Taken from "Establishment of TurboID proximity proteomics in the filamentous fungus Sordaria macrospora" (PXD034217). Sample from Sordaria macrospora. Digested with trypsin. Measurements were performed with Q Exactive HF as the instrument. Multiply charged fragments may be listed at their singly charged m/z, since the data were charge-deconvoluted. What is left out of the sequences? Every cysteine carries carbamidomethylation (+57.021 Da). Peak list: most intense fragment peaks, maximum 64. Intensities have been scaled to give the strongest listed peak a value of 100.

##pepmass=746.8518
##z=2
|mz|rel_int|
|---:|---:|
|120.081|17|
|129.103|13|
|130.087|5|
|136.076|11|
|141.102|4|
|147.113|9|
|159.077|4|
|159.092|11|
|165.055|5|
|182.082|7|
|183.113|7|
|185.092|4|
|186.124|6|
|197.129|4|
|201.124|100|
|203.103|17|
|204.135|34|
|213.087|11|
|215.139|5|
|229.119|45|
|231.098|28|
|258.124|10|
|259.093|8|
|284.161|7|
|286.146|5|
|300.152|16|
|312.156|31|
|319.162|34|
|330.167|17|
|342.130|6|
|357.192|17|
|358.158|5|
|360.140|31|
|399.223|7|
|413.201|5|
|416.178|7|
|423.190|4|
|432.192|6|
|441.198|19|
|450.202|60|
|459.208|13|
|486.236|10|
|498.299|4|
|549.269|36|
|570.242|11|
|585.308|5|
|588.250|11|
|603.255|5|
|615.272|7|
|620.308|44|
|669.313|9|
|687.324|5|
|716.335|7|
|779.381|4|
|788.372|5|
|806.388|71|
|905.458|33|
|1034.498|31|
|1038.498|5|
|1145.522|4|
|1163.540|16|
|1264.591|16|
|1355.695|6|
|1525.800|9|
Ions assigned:
m/z 147.113: y(1) +K
m/z 204.135: y(2) +G
m/z 319.162: y(3) +D
m/z 450.202: y(4) +M
m/z 549.269: y(5) +V
m/z 620.308: y(6) +A
m/z 806.388: y(7) +W
m/z 905.458: y(8) +V
m/z 1034.498: y(9) +E
m/z 1163.540: y(10) +E
m/z 1264.591: y(11) +T
m/z 229.119: b(2) +DL
m/z 330.167: b(3) +T
m/z 459.208: b(4) +E
m/z 588.250: b(5) +E
m/z 687.324: b(6) +V
m/z 129.103: y(1)-H2O
m/z 130.087: y(1)-NH3
m/z 186.124: y(2)-H2O
m/z 432.192: y(4)-H2O
m/z 788.372: y(7)-H2O
m/z 1145.522: y(10)-H2O
m/z 312.156: b(3)-H2O
m/z 441.198: b(4)-H2O
m/z 570.242: b(5)-H2O
m/z 669.313: b(6)-H2O
m/z 201.124: a(2)
m/z 197.129: internal-LT-H2O
m/z 203.103: internal-TE-CO
m/z 213.087: internal-TE-H2O
m/z 215.139: internal-LT
m/z 231.098: internal-TE
m/z 258.124: internal-WA
m/z 259.093: internal-EE
m/z 342.130: internal-TEE-H2O
m/z 357.192: internal-VWA
m/z 360.140: internal-TEE
m/z 486.236: internal-EVWA
m/z 159.092: Imm-W
Leading candidate: DLTEEVWAVMDGK
Estimated probability: 0.99
Calculated monoisotopic mass: 1491.6915 Da
Precursor error: -1.7 ppm
Share of listed intensity explained: 83%
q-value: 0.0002
Taxon: Sordaria macrospora
Observed mass: 1491.689 Da
Residues the ladder does not order: D1-L2